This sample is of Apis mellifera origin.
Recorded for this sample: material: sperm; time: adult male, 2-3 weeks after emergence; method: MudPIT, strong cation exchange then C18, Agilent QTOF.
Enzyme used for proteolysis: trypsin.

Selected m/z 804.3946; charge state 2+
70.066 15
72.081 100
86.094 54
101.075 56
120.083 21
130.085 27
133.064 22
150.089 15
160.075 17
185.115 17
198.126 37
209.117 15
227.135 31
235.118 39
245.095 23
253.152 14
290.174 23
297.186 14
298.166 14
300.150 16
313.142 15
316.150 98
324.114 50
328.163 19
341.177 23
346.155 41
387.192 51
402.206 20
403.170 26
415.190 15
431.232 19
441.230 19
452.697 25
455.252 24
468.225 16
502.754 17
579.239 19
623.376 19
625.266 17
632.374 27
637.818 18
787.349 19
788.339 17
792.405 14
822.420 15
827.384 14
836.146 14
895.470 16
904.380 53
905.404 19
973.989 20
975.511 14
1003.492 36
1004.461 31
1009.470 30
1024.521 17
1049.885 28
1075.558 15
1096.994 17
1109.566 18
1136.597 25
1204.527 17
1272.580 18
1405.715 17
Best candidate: SDLALVDMMEDKLK (possible, 40%); alternatively something else (possible, 60%)
Observed mass: 1606.775 Da
Peaks accounted for: 72.081 = imm V | 86.094 = imm L/I | 130.085 = y1-NH3 | 316.150 = b3 | 387.192 = b4 | 632.374 = y5 | 637.818 = y11-H2O²⁺ | 827.384 = b8-H2O | 1009.470 = y8 | 1405.715 = y12